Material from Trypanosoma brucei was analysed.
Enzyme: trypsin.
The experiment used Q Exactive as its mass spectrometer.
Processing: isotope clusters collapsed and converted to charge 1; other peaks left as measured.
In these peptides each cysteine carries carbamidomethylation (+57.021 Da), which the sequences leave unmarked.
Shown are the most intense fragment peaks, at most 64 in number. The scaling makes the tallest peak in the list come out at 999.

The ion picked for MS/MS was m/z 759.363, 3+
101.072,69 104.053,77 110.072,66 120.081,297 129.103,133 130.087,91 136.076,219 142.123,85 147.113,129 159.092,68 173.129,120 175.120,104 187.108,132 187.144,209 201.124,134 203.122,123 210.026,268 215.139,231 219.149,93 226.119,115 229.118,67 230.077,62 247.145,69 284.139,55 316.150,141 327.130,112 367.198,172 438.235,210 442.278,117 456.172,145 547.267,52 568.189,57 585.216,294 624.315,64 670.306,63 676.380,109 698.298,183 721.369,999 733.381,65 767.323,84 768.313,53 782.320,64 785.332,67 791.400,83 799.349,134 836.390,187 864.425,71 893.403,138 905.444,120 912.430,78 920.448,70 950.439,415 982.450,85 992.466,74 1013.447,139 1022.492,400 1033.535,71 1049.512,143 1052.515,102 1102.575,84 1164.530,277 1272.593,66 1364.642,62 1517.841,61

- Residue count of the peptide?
  20 residues in total.

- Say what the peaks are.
  y6 (721.369), y8 (950.439), internal PDNEE (585.216), y10 (1164.530), b2 (215.139), imm. Y (136.076), y4 (438.235), a2 (187.144), y7 (836.390), internal PDNEEI (698.298), y3 (367.198), internal PDNE (456.172), y9 (1049.512), internal SID (316.150), b7 (799.349), internal IS (201.124), y1-H2O (129.103), y1 (147.113), internal IS-CO (173.129), internal PDN (327.130), y1-NH3 (130.087), b8 (912.430), imm. W (159.092), internal ID (229.118), y5 (624.315), b7-NH3 (782.320), b6 (670.306), y12 (1364.642), internal DN (230.077), internal PW (284.139)

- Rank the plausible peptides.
  ITPDNEEISIDVNDPWAGYK
ID confidence: 0.99
Other possibilities: none in contention

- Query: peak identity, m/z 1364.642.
  Peak m/z 1364.642 -> y12: the last 12 residues (SIDVNDPWAGYK), charge 1+.

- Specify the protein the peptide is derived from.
  Uncharacterized protein (Tb11.01.8770, Q380Y7), residues 483 to 502.

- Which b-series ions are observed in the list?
  b2, b6, b7 and b8.

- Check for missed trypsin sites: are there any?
  It has none.